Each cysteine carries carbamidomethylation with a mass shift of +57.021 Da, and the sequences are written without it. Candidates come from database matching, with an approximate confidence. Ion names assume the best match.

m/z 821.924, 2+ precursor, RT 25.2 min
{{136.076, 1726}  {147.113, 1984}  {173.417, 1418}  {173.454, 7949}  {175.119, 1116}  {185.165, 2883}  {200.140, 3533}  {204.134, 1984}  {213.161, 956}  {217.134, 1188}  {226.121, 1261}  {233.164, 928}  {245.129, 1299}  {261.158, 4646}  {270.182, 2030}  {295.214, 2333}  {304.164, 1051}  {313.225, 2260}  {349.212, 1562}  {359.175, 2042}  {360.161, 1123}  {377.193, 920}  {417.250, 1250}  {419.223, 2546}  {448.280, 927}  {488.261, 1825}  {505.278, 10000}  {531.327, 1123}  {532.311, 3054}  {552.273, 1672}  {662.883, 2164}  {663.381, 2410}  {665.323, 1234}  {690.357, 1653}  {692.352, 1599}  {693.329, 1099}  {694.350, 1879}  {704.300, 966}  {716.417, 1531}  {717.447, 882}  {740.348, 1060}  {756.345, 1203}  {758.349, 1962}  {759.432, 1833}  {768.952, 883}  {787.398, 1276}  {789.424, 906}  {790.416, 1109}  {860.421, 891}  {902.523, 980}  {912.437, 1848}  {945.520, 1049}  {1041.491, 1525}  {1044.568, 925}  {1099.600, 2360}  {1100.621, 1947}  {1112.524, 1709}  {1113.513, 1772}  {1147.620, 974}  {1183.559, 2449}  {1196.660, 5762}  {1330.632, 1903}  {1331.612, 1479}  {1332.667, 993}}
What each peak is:
147.113  y1 +K
349.212  y3 +TT
448.280  y4 +V
740.348  y6 +M[Dioxidation]E
912.437  y8 +TA
1041.491  y9 +E
1112.524  y10 +A
1183.559  y11 +A
1330.632  y12 +F
200.140  b2 +AK
313.225  b3 +L
531.327  b5 +FA
295.214  b3-H2O
Top candidate: AKLFAAETAM[Dioxidation]EVTTK
Est. probability: 90%
Other possibilities: n/a
Mods: dioxidation on M10; Theoretical neutral mass: 1641.8284 Da; Protein: Acyl-CoA dehydrogenase, C-terminal domain protein (bcd2, D5RDU9); Organism: Fusobacterium nucleatum; Neutral mass: 1641.833 Da

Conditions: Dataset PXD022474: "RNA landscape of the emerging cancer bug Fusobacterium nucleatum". The sample was sourced from Fusobacterium nucleatum subsp. nucleatum ATCC 23726. Digestion enzyme: trypsin. For these measurements the instrument was Orbitrap Fusion and fragmentation was done by HCD.